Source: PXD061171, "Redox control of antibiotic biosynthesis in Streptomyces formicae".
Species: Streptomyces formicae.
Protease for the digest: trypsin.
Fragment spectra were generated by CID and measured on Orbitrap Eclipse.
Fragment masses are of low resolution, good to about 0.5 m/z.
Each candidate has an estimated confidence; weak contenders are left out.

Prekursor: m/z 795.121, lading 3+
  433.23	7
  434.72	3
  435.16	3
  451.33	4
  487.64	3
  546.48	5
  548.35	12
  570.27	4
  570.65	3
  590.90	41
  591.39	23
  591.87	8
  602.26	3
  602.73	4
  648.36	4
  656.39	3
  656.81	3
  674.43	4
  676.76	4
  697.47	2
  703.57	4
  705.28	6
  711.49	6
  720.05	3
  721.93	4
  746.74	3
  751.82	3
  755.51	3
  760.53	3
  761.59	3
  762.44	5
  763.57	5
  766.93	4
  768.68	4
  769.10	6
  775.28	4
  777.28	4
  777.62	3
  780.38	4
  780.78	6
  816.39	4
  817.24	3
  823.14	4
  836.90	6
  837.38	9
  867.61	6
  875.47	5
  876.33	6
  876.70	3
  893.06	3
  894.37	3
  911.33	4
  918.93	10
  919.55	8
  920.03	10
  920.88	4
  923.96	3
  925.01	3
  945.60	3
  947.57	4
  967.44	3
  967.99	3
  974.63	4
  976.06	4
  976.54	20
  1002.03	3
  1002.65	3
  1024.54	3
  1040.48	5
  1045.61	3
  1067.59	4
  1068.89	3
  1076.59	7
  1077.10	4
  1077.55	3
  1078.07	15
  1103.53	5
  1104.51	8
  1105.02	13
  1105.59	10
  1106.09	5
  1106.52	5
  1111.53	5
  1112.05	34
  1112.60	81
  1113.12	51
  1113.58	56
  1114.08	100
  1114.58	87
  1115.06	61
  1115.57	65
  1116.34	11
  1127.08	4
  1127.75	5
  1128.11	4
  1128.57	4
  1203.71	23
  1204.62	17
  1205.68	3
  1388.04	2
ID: (tmtpro)-QLSEIVNDLAERYPK(tmtpro)
Confidence: 90%
Close rivals: n/a
Mods: a TMTpro tag on the N-terminus and a TMTpro tag on K15; Chemical formula: C94[13C]14H177N23[15N]4O32; Calculated mass: 2382.3404 Da; Backbone bonds with an ion: 10 of 14; Species: Streptomyces formicae; Measured neutral mass: 2382.341 Da; Order taken from the database: S3-E4, N7-D8, A10-R12
Peak assignments:
ion	m/z
y1	451.33
y2	548.35
y3	711.49
y6	1067.59
y7++	590.90
y14++	976.54
b2	546.48
b4	762.44
b5	875.47
b6	974.63
b8	1203.71
b12++	837.38
b13++	918.93
b8 13C	1204.62